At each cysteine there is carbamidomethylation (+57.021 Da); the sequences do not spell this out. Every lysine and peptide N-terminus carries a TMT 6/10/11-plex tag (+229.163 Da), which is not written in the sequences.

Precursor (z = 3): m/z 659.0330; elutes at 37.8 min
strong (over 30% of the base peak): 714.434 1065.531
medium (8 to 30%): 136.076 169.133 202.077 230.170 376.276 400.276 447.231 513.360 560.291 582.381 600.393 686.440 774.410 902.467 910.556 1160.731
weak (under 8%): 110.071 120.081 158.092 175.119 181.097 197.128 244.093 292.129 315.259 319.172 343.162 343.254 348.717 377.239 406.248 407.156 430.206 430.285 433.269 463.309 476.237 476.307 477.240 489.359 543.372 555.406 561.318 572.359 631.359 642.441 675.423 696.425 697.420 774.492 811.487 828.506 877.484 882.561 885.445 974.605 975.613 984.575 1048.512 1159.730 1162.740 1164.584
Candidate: GLLSNPVYQDVIQSGR
ID confidence: 0.98
Mods: only the fixed ones
Formula: C84[13C]4H144N23[15N]O27
Calculated mass: 1974.0737 Da
Precursor error: +1.7 ppm
Bond coverage: 11 of 15
Protein: SusD/RagB family nutrient-binding outer membrane lipoprotein (AOB46_06795, A0A0N0ZWQ4)
Termini: one end was not made by the enzyme
Marked peaks: 714.43 (b5), 1065.53 (y9), 136.08 (Imm-Y), 230.17 (tag ion), 774.41 (y7), 169.13 (PV-28 internal), 902.47 (y8), 513.36 (b3), 400.28 (b2), 600.39 (b4), 910.56 (b7), 582.38 (b4-18), 686.44 (a5), 447.23 (y4), 407.16 (YQD internal), 696.43 (b5-18), 175.12 (y1), 319.17 (y3), 197.13 (PV internal), 885.45 (y8-17), 292.13 (YQ internal), 882.56 (a7), 430.21 (y4-17), 811.49 (b6), 244.09 (QD internal), 1048.51 (y9-17), 343.16 (QDV internal), 158.09 (y1-17)

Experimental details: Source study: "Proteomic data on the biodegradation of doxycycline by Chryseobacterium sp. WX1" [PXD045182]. In terms of species, the sample is from Chryseobacterium sp. P567. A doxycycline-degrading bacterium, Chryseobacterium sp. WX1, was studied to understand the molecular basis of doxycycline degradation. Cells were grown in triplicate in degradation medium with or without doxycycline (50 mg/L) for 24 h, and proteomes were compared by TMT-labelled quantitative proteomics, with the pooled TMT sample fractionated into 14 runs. Conditions of this sample: strain: WX1; material: cells; time: 24 h; medium: doxycycline degradation medium. Digestion was done with trypsin. Mass spectrometer Orbitrap Exploris 480, fragmentation HCD.